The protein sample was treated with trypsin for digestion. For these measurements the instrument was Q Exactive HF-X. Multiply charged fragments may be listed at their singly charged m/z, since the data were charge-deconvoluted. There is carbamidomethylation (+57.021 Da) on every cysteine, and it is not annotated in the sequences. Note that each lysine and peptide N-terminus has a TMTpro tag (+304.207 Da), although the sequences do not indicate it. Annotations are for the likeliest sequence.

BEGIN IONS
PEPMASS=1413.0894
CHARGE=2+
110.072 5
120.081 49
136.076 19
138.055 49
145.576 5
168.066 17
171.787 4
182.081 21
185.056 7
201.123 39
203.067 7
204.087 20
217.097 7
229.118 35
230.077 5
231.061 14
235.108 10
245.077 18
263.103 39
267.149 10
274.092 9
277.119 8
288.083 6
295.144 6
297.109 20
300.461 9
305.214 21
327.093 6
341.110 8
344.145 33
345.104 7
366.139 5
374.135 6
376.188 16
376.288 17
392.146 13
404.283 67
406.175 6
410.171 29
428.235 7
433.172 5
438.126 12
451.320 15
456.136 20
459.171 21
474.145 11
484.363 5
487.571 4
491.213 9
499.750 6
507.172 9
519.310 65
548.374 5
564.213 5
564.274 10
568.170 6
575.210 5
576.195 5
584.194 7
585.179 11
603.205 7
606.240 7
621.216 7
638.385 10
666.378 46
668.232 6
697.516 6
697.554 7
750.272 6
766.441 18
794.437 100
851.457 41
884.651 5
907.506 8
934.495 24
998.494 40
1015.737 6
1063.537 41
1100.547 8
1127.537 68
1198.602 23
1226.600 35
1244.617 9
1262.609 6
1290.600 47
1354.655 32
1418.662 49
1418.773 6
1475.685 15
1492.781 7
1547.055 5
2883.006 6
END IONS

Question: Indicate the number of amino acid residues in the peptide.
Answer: The peptide has 21 residues.

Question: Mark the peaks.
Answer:
182.08 → y1 +Y
297.11 → y2 +D
404.28 → b1 +V
519.31 → b2 +D
666.38 → b3 +F
794.44 → b4 +Q
851.46 → b5 +G
998.49 → b6 +M[Oxidation]
1127.54 → b7 +E
1290.60 → b8 +Y
1418.66 → b9 +Q
1475.69 → b10 +G
934.50 → b6-CH4SO
1063.54 → b7-CH4SO
1226.60 → b8-CH4SO
1354.66 → b9-CH4SO
376.29 → a1
638.39 → a3
766.44 → a4
1262.61 → a8
201.12 → int. DL-CO
203.07 → int. DD-CO
229.12 → int. DL
230.08 → int. GGD
231.06 → int. DD
235.11 → int. DF-CO
245.08 → int. DE
263.10 → int. DF
267.15 → int. FF-CO
277.12 → int. EF
288.08 → int. GDD
295.14 → int. FF
344.15 → int. DLD
345.10 → int. GGDD
374.14 → int. DEF-H2O
376.19 → int. FDL
392.15 → int. DEF
406.18 → int. YQGG
410.17 → int. FFD
459.17 → int. DLDD
491.21 → int. FDLD
507.17 → int. DDEF
120.08 → immonium F
136.08 → immonium Y
305.21 → tag ion

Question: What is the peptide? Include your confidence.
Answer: VDFQGM[Oxidation]EYQGGDDEFFDLDDY
Confidence: very high, 99%

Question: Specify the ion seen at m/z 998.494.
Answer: Assignment for m/z 998.494: b6, i.e. the first 6 residues (VDFQGM), charge 1+.

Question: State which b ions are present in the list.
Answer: b1, b2, b3, b4, b5, b6, b7, b8, b9 and b10.

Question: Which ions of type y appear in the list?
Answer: y1 and y2.